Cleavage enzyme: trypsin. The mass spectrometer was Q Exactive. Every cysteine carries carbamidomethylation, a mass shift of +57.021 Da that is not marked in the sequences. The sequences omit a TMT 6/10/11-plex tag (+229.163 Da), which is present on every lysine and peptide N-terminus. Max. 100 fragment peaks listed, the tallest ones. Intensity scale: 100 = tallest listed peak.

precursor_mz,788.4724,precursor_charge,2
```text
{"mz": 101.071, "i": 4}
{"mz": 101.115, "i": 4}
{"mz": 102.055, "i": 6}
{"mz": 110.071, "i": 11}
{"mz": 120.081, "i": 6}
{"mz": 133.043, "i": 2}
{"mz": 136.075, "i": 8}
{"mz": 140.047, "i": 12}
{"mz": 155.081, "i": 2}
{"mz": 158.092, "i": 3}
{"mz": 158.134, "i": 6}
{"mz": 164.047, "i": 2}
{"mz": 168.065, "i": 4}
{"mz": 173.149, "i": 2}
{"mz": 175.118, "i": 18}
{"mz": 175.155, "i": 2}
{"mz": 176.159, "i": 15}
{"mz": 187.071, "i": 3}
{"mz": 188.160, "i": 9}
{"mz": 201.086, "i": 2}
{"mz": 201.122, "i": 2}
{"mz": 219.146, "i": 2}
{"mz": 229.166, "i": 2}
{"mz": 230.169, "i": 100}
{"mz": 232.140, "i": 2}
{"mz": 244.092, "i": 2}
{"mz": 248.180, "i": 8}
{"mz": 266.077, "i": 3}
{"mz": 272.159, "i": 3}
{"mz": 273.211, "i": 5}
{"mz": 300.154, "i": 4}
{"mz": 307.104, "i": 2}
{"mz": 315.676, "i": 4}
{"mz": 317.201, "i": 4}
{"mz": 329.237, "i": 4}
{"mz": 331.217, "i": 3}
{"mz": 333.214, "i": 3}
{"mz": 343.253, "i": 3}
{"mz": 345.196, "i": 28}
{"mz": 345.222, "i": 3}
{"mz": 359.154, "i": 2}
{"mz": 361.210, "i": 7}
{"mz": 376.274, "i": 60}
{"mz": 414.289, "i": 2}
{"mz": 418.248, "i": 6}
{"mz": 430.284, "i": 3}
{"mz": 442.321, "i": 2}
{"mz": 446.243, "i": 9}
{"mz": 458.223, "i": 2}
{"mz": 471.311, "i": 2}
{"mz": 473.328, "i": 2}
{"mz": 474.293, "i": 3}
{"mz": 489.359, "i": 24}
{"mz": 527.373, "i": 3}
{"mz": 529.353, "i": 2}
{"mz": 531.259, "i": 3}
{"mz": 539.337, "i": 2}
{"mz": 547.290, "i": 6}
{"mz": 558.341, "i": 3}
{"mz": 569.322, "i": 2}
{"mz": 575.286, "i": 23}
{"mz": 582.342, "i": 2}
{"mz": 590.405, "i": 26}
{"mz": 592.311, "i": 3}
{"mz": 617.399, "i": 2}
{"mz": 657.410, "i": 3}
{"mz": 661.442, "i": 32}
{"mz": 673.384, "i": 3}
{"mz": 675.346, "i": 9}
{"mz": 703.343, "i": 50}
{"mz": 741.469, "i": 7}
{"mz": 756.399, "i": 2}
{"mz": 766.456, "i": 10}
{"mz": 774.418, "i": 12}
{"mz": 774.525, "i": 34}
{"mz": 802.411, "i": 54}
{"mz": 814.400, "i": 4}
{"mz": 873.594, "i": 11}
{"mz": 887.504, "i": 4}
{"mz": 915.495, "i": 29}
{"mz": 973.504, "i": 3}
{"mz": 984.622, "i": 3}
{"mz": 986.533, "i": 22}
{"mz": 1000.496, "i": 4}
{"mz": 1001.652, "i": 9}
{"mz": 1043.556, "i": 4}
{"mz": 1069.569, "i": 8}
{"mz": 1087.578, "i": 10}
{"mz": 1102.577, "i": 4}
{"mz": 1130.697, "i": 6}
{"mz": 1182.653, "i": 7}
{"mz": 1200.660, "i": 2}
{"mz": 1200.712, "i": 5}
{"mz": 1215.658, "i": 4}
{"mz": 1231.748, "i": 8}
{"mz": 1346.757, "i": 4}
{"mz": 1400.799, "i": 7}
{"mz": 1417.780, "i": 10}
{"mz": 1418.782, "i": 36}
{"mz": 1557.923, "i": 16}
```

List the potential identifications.
DTEQVIATLK
Assignment confidence: 99%

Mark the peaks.
101.071 imm Q, 102.055 imm E, 230.169 cleaved tag, 317.201 a(1), 345.196 b(1), 359.154 internal TEQ, 376.274 y(1), 418.248 a(2), 446.243 b(2), 458.223 internal TEQV, 489.359 y(2), 547.290 a(3), 575.286 b(3), 590.405 y(3), 661.442 y(4), 675.346 a(4), 703.343 b(4), 774.418 a(5), 774.525 y(5), 802.411 b(5), 873.594 y(6), 887.504 a(6), 915.495 b(6), 984.622 y(7)-NH3, 986.533 b(7), 1001.652 y(7), 1069.569 b(8)-H2O, 1087.578 b(8), 1130.697 y(8), 1182.653 b(9)-H2O, 1200.660 b(9), 1231.748 y(9)

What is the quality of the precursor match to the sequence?
m/z calculated: 788.4715. Resulting error: +1.1 ppm.